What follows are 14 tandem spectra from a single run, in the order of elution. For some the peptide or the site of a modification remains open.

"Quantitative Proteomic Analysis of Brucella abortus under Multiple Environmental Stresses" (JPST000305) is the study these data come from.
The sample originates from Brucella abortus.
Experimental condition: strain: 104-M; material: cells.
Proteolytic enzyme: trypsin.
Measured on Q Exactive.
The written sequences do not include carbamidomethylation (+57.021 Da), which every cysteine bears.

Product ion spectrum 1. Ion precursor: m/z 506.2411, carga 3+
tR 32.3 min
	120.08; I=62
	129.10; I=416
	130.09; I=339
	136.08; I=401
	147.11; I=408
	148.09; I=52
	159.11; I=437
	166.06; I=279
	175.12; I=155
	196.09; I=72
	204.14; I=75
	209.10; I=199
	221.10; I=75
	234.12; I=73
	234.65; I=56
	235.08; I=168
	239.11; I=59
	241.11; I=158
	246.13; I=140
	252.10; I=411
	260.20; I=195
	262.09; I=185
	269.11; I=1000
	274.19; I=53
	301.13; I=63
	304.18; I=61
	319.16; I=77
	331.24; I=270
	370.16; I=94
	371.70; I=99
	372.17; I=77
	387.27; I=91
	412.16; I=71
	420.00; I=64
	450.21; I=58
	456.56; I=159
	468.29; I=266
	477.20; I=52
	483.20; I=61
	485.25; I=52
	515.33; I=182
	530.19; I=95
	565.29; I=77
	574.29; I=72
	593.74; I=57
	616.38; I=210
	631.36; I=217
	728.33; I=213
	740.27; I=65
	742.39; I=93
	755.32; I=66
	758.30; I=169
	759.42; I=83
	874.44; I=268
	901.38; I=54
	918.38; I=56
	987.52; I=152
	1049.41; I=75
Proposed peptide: MHTCLDQYHALK
Est. probability: 0.99
PTMs: only the fixed ones
Molecular formula: C65H101N19O19S2
Theoretical neutral mass: 1515.6963 Da
Precursor mass error: +3.4 ppm
Bond coverage: 10 of 11
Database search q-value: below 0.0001
Precursor neutral mass: 1515.701 Da
Order not fixed by the main ion series: M1-H2
Fragment matches: 129.10 (y1-18); 130.09 (y1-17); 136.08 (immonium Y); 147.11 (y1); 209.10 (internal HA); 221.10 (internal HT-18); 234.65 (y4(2+)); 239.11 (internal HT); 241.11 (a2); 260.20 (y2); 262.09 (internal TC); 269.11 (b2); 301.13 (internal YH); 331.24 (y3); 370.16 (b3); 371.70 (y6-17(2+)); 372.17 (internal YHA); 468.29 (y4); 485.25 (internal YHAL); 530.19 (b4); 574.29 (y9(2+)); 593.74 (b9(2+)); 631.36 (y5); 740.27 (b6-18); 742.39 (y6-17); 758.30 (b6); 759.42 (y6); 874.44 (y7); 987.52 (y8); 1049.41 (b8)

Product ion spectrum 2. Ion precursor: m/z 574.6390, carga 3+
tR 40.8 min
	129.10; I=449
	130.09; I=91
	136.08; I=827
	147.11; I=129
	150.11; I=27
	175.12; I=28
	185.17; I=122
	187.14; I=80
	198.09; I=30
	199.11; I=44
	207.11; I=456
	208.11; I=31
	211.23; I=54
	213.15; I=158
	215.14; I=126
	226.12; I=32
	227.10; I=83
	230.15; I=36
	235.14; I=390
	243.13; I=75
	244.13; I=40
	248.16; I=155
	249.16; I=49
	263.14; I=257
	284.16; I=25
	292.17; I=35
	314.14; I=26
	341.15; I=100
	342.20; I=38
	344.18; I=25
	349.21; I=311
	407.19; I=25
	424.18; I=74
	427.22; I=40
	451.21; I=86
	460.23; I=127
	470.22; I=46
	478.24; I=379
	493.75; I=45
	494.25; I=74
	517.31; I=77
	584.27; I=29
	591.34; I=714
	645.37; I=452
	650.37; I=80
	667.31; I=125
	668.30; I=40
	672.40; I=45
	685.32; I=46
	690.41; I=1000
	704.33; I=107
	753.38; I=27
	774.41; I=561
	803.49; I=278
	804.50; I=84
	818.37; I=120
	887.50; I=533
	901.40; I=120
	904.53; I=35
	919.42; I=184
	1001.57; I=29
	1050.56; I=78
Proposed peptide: AYKDPENTLVLETTK
Est. probability: 0.99
PTMs: none
Molecular formula: C76H124N18O27
Theoretical neutral mass: 1720.8883 Da
Precursor mass error: +4.0 ppm
Bond coverage: 8 of 14
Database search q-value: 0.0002
Precursor neutral mass: 1720.895 Da
Order not fixed by the main ion series: A1-E6, L11-E12
Fragment matches: 129.10 (y1-18); 130.09 (y1-17); 136.08 (immonium Y); 147.11 (y1); 187.14 (internal TL-28); 199.11 (internal PE-28); 207.11 (a2); 215.14 (internal TL); 227.10 (internal PE); 230.15 (y2-18); 243.13 (internal LE); 244.13 (internal KD); 248.16 (y2); 341.15 (internal PEN); 342.20 (internal VLE); 344.18 (internal LET); 349.21 (y3); 407.19 (internal YKD); 451.21 (b8-18(2+)); 470.22 (internal KDPE); 591.34 (y5); 672.40 (y6-18); 690.41 (y6); 704.33 (b6); 803.49 (y7); 818.37 (b7); 901.40 (b8-18); 904.53 (y8); 919.42 (b8)

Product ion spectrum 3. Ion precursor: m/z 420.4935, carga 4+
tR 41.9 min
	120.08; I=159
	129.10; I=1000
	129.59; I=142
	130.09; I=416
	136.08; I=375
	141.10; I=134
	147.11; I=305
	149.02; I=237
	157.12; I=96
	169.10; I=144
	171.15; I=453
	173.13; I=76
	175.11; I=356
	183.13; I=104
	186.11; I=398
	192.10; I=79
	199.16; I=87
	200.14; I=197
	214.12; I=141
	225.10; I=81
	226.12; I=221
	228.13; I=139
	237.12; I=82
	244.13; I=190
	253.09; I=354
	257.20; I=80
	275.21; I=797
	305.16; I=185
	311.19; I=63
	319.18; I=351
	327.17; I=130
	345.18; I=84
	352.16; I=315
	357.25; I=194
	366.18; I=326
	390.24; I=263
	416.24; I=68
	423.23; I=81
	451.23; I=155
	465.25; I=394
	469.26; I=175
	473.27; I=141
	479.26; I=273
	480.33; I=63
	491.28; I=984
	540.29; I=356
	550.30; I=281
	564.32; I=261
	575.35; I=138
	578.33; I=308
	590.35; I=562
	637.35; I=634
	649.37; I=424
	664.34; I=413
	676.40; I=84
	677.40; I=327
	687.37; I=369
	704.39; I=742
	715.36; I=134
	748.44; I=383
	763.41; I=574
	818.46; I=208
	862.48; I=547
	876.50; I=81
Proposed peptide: VVDHLLANINVTDKK
Est. probability: 0.99
PTMs: none
Molecular formula: C74H127N21O23
Theoretical neutral mass: 1677.9414 Da
Precursor mass error: +2.1 ppm
Bond coverage: 11 of 14
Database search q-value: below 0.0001
Precursor neutral mass: 1677.945 Da
Order not fixed by the main ion series: V1-H4
Fragment matches: 129.10 (y1-18); 129.59 (y2-17(2+)); 130.09 (y1-17); 147.11 (y1); 171.15 (a2); 200.14 (internal NI-28); 214.12 (internal NV); 225.10 (internal DH-28); 226.12 (b4(2+)); 228.13 (internal NI); 244.13 (internal DK); 253.09 (internal DH); 257.20 (y2-18); 275.21 (y2); 327.17 (internal TDK-18); 345.18 (internal TDK); 352.16 (internal VDH); 366.18 (internal DHL); 390.24 (y3); 416.24 (precursor-17(4+)); 423.23 (b8-17(2+)); 451.23 (b4); 465.25 (internal VDHL); 473.27 (y4-18); 491.28 (y4); 564.32 (b5); 590.35 (y5); 677.40 (b6); 687.37 (y6-17); 704.39 (y6); 748.44 (b7); 862.48 (b8)

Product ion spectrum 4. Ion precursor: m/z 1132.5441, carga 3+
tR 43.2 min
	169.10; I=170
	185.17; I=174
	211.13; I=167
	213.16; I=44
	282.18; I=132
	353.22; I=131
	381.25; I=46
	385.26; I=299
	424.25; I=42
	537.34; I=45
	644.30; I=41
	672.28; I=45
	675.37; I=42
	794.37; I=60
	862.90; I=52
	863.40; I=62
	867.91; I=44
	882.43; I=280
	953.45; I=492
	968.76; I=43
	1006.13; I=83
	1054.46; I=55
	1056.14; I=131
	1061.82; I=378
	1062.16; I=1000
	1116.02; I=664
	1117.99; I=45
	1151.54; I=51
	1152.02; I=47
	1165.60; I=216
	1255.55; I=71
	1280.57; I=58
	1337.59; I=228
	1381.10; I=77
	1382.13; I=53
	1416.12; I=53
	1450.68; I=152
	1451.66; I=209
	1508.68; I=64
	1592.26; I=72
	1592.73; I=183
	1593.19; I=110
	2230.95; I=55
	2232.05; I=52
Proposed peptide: IVPALAAGGHYDPGNTHHHLGPEGDGHMGDLPR
Est. probability: 0.90
PTMs: none
Molecular formula: C147H219N47O45S
Theoretical neutral mass: 3394.6014 Da
Precursor mass error: +2.7 ppm
Bond coverage: 13 of 32
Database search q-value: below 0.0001
Precursor neutral mass: 3394.610 Da
Order not fixed by the main ion series: I1-V2, P3-A4, A7-D12, P13-H17, P22-E23, G24-D25, G26-D30, L31-R33
Fragment matches: 169.10 (internal PA); 185.17 (a2); 213.16 (b2); 282.18 (internal PAL); 353.22 (internal PALA); 381.25 (b4); 385.26 (y3); 794.37 (y15(2+)); 862.90 (y16(2+)); 863.40 (y16(2+) isotope); 882.43 (y8); 1054.46 (y10); 1061.82 (y31(3+)); 1062.16 (y31(3+) isotope); 1116.02 (y21(2+)); 1165.60 (b12); 1280.57 (y12); 1337.59 (y13); 1416.12 (y27(2+)); 1450.68 (y14); 1451.66 (y28(2+)); 1592.26 (y31(2+))

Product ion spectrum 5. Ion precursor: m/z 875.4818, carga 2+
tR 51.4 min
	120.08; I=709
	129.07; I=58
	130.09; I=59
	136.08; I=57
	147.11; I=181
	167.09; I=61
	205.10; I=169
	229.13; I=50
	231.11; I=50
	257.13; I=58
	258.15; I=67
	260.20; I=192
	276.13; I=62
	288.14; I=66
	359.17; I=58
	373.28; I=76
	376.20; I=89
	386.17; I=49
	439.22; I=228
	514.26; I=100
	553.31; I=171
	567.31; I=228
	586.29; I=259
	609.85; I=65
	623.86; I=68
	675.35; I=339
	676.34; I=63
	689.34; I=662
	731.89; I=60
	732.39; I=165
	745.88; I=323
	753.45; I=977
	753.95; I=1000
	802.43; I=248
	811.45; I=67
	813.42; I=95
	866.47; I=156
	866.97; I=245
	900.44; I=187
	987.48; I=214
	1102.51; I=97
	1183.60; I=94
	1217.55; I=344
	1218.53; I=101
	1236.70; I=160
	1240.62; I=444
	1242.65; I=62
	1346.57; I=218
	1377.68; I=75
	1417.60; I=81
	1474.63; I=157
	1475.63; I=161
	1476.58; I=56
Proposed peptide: EDIRPSVEGSIGHLLK
Est. probability: 0.90
PTMs: none
Molecular formula: C76H128N22O25
Theoretical neutral mass: 1748.9421 Da
Precursor mass error: +4.0 ppm
Bond coverage: 7 of 15
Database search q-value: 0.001
Precursor neutral mass: 1748.949 Da
Order not fixed by the main ion series: E1-D2, I3-R4, P5-I11
Fragment matches: 130.09 (y1-17); 147.11 (y1); 260.20 (y2); 373.28 (y3); 514.26 (b4); 609.85 (y12-18(2+)); 689.34 (b13(2+)); 745.88 (b14(2+)); 753.45 (y14(2+)); 753.95 (y14(2+) isotope); 802.43 (b15(2+)); 866.47 (precursor-18(2+)); 866.97 (precursor-17(2+)); 1183.60 (b11); 1236.70 (y12); 1240.62 (b12); 1377.68 (b13)
Another precursor seems to contribute: GAFGAEDDSSGGIFYEK, 2+, precursor 875.39. Ions: 129.07 (b2); 439.22 (y3); 586.29 (y4); 813.42 (y7); 987.48 (y9); 1102.51 (y10); 1346.57 (y12); 1474.63 (y14)

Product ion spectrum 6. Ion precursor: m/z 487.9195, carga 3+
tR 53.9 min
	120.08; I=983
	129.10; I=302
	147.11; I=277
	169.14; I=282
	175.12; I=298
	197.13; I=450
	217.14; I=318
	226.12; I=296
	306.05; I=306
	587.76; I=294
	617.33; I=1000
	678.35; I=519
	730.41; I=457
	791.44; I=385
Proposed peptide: FEPAGMVIGNDAIK
Est. probability: 0.60
Precursor neutral mass: 1460.737 Da
Fragment matches: 120.08 (immonium F); 129.10 (y1-18); 147.11 (y1); 226.12 (internal PAG); 617.33 (y6); 730.41 (y7)

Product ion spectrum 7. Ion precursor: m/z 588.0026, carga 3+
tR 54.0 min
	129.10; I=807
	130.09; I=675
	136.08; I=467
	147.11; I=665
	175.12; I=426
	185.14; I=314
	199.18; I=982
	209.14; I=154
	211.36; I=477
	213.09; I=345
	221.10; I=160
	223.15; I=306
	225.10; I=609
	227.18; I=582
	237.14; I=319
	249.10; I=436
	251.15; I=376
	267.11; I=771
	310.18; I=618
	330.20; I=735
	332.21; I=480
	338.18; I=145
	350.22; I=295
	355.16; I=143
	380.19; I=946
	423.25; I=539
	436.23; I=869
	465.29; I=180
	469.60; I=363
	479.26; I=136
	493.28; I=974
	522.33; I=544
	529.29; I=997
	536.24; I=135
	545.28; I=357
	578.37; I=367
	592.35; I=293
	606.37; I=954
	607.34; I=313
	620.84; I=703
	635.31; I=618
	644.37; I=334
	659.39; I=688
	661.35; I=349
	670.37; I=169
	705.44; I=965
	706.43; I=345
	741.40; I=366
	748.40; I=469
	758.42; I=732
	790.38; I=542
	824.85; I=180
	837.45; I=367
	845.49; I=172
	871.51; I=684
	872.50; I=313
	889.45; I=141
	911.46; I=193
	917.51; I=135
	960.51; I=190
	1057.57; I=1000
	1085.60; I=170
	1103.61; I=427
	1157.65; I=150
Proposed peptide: LLEHIVPDSVHVLYK
Est. probability: 0.99
PTMs: none
Molecular formula: C83H132N20O22
Theoretical neutral mass: 1760.9825 Da
Precursor mass error: +2.0 ppm
Bond coverage: 12 of 14
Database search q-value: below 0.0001
Precursor neutral mass: 1760.986 Da
Order not fixed by the main ion series: S9-V10
Fragment matches: 129.10 (y1-18); 130.09 (y1-17); 136.08 (immonium Y); 147.11 (y1); 199.18 (a2); 209.14 (internal VH-28); 213.09 (internal PD); 223.15 (internal HI-28); 227.18 (b2); 237.14 (internal VH); 249.10 (internal EH-18); 251.15 (internal HI); 267.11 (internal EH); 310.18 (y2); 330.20 (y5(2+)); 350.22 (internal HIV); 380.19 (internal LEH); 423.25 (y3); 465.29 (a4); 469.60 (y12(3+)); 479.26 (internal EHIV); 493.28 (b4); 522.33 (y4); 529.29 (y9(2+)); 536.24 (internal PDSVH); 578.37 (a5); 606.37 (b5); 620.84 (b11(2+)); 659.39 (y5); 670.37 (b12(2+)); 705.44 (b6); 845.49 (y7); 917.51 (b8); 960.51 (y8); 1057.57 (y9); 1085.60 (b10-18); 1103.61 (b10)

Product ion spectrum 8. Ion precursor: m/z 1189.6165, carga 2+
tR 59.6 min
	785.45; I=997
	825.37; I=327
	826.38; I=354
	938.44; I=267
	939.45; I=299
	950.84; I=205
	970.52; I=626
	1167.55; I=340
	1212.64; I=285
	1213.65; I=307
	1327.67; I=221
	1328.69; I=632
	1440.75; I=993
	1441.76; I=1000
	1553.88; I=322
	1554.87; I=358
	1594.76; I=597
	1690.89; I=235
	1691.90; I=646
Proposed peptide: AQVTCQHILDELGQPGLETIR
Est. probability: 0.90
PTMs: only the fixed ones
Molecular formula: C101H168N30O34S
Theoretical neutral mass: 2377.2060 Da
Precursor mass error: +5.2 ppm
Bond coverage: 7 of 20
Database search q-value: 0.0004
Precursor neutral mass: 2377.218 Da
Order not fixed by the main ion series: A1-Q6, E11-L12, G13-Q14, P15-R21
Fragment matches: 785.45 (y7); 825.37 (b7); 938.44 (b8); 939.45 (b8 isotope); 970.52 (y9); 1212.64 (y11); 1213.65 (y11 isotope); 1327.67 (y12); 1440.75 (y13); 1441.76 (y13 isotope); 1690.89 (y15)

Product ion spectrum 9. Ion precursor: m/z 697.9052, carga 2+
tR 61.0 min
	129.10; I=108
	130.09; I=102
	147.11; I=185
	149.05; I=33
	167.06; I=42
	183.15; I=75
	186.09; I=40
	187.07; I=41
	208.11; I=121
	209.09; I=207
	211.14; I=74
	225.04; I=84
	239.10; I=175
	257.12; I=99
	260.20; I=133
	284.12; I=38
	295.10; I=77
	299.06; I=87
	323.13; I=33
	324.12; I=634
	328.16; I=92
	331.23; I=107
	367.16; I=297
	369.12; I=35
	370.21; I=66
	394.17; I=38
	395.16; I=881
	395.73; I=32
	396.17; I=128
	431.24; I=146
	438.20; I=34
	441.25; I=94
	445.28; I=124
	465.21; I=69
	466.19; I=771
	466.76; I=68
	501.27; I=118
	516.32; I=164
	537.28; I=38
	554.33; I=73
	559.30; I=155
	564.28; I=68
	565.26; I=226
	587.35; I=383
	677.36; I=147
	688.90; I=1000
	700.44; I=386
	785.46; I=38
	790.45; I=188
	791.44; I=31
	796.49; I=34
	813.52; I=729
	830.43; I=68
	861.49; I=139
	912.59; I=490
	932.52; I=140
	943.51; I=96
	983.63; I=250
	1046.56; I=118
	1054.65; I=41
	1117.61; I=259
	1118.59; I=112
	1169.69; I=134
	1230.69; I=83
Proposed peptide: QPDAAVLIAANALK
Est. probability: 0.99
PTMs: none
Molecular formula: C62H107N17O19
Theoretical neutral mass: 1393.7929 Da
Precursor mass error: +2.1 ppm
Bond coverage: 11 of 13
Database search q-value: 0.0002
Precursor neutral mass: 1393.796 Da
Order not fixed by the main ion series: Q1-P2, D3-A4
Fragment matches: 130.09 (y1-17); 147.11 (y1); 186.09 (internal AN); 187.07 (internal DA); 208.11 (b2-18); 209.09 (b2-17); 257.12 (internal AAN); 260.20 (y2); 284.12 (internal PDA); 323.13 (b3-18); 324.12 (b3-17); 328.16 (internal AANA); 331.23 (y3); 370.21 (internal IAAN); 394.17 (b4-18); 395.16 (b4-17); 445.28 (y4); 465.21 (b5-18); 466.19 (b5-17); 516.32 (y5); 564.28 (b6-18); 565.26 (b6-17); 587.35 (y6); 677.36 (b7-18); 688.90 (precursor-18(2+)); 700.44 (y7); 790.45 (b8-18); 796.49 (y8-17); 813.52 (y8); 861.49 (b9-18); 912.59 (y9); 932.52 (b10-18); 983.63 (y10); 1046.56 (b11-18); 1117.61 (b12-18); 1118.59 (b12-17); 1169.69 (y12); 1230.69 (b13-18)

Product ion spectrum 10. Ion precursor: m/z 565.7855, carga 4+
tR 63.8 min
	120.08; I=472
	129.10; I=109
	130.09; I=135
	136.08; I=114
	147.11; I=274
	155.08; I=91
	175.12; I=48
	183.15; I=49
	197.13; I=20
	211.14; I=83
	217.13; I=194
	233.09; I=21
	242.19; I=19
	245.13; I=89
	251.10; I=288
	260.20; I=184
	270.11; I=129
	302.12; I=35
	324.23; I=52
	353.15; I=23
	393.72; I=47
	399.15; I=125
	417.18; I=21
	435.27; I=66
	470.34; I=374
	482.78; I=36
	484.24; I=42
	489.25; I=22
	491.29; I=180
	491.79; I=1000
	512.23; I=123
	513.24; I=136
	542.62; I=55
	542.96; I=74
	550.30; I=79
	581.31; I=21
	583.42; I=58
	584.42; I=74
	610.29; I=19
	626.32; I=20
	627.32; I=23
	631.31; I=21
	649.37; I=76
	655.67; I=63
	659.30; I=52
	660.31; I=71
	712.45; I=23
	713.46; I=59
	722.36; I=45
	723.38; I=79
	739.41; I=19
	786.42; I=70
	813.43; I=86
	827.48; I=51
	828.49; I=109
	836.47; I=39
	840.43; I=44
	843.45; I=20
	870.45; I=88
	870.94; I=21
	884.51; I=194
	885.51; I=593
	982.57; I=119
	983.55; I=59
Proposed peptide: DYQLDPVRDFPQHVDFLR
Est. probability: 0.90
PTMs: none
Molecular formula: C103H150N28O30
Theoretical neutral mass: 2259.1073 Da
Precursor mass error: +2.5 ppm
Bond coverage: 7 of 17
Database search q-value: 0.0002
Precursor neutral mass: 2259.113 Da
Order not fixed by the main ion series: D1-L4, P6-Q12, F16-L17
Fragment matches: 120.08 (immonium F); 136.08 (immonium Y); 175.12 (y1); 251.10 (a2); 393.72 (y6(2+)); 435.27 (y3); 542.62 (y13(3+)); 542.96 (y13(3+) isotope); 550.30 (y4); 649.37 (y5); 786.42 (y6); 813.43 (y13(2+)); 870.94 (y14(2+))

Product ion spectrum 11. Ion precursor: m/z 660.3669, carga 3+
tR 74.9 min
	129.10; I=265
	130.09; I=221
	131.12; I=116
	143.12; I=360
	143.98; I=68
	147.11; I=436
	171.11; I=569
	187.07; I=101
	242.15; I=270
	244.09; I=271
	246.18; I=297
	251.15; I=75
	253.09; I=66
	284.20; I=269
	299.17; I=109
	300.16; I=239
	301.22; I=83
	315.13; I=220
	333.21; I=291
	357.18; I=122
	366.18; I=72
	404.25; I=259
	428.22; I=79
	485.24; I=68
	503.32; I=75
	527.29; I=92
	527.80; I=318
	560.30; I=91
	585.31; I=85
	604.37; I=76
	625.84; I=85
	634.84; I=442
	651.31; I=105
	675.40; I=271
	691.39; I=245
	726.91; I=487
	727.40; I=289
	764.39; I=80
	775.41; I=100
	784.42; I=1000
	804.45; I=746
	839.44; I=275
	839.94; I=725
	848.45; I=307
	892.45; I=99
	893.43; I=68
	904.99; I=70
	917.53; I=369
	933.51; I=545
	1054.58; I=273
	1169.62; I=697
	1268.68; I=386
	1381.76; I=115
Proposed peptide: LGLQDALVDHIEATVASVK
Est. probability: 0.99
PTMs: none
Molecular formula: C87H147N23O29
Theoretical neutral mass: 1978.0735 Da
Precursor mass error: +2.7 ppm
Bond coverage: 18 of 18
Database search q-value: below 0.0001
Precursor neutral mass: 1978.079 Da
Order not fixed by the main ion series: none
Fragment matches: 129.10 (y1-18); 130.09 (y1-17); 143.12 (a2); 147.11 (y1); 171.11 (b2); 187.07 (internal DA); 242.15 (internal LQ); 244.09 (internal QD); 246.18 (y2); 251.15 (internal HI); 253.09 (internal DH); 284.20 (b3); 299.17 (internal GLQ); 300.16 (internal DAL); 315.13 (internal QDA); 333.21 (y3); 357.18 (internal LQD); 366.18 (internal DHI); 404.25 (y4); 428.22 (internal LQDA); 503.32 (y5); 527.29 (b5); 527.80 (y10(2+)); 585.31 (y11(2+)); 604.37 (y6); 625.84 (y12-18(2+)); 634.84 (y12(2+)); 675.40 (y7); 691.39 (y13(2+)); 726.91 (y14(2+)); 775.41 (y15-18(2+)); 784.42 (y15(2+)); 804.45 (y8); 839.44 (y16-18(2+)); 839.94 (y16-17(2+)); 848.45 (y16(2+)); 904.99 (y17(2+)); 917.53 (y9); 933.51 (y18(2+)); 1054.58 (y10); 1169.62 (y11); 1268.68 (y12); 1381.76 (y13)

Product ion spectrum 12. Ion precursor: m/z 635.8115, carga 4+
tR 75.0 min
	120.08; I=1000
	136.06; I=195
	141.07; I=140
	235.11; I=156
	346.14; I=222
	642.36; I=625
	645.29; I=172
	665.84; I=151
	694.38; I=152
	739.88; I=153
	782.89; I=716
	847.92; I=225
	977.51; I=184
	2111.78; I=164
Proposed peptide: ADFESLLAESFAEHDLAEGYVVK
Est. probability: 0.60
Precursor neutral mass: 2539.217 Da
Fragment matches: 120.08 (immonium F); 235.11 (internal SF); 645.29 (b6-18); 665.84 (y12(2+)); 694.38 (y6); 782.89 (y14(2+))

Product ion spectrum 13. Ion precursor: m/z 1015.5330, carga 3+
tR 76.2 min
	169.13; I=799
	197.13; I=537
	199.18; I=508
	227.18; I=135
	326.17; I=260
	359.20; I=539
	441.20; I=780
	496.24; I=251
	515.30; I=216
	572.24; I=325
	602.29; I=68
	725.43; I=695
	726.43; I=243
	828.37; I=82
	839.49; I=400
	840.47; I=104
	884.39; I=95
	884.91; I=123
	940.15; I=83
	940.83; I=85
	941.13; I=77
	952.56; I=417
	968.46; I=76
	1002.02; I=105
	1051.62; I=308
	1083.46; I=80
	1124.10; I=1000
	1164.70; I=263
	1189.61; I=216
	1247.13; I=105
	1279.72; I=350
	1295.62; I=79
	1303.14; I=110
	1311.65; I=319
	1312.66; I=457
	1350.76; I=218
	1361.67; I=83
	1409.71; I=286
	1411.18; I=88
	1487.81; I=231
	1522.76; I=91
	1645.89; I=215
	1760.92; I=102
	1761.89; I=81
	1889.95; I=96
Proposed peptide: ILPVEDMPFLEDGTHADIVLNPLGVPSR
Est. probability: 0.99
PTMs: none
Molecular formula: C137H218N34O42S
Theoretical neutral mass: 3043.5689 Da
Precursor mass error: +2.7 ppm
Bond coverage: 19 of 27
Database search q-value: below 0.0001
Precursor neutral mass: 3043.577 Da
Order not fixed by the main ion series: P3-V4, P8-F9, G13-T14, P22-L23, G24-V25, P26-R28
Fragment matches: 169.13 (internal PV-28); 197.13 (internal PV); 199.18 (a2); 227.18 (b2); 326.17 (internal PVE); 359.20 (y3); 441.20 (internal PVED); 515.30 (y5); 572.24 (internal PVEDM); 602.29 (internal PFLED); 725.43 (y7); 839.49 (y8); 952.56 (y9); 1002.02 (y19(2+)); 1051.62 (y10); 1124.10 (y21(2+)); 1164.70 (y11); 1189.61 (y22(2+)); 1247.13 (y23(2+)); 1279.72 (y12); 1303.14 (y24-17(2+)); 1311.65 (y24(2+)); 1350.76 (y13); 1409.71 (y26(2+)); 1487.81 (y14); 1645.89 (y16); 1760.92 (y17); 1889.95 (y18)

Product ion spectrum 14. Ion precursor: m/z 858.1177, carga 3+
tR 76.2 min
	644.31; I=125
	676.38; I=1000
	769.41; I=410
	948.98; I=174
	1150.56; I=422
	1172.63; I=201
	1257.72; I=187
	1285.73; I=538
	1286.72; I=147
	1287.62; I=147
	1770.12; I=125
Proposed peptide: VFSGNRPSLTLIHDMLDPYALGR
Est. probability: 0.60
Precursor neutral mass: 2571.331 Da
Fragment matches: 644.31 (y11(2+)); 676.38 (y6); 769.41 (b14(2+)); 948.98 (b17(2+)); 1150.56 (y10); 1285.73 (b12); 1287.62 (y11)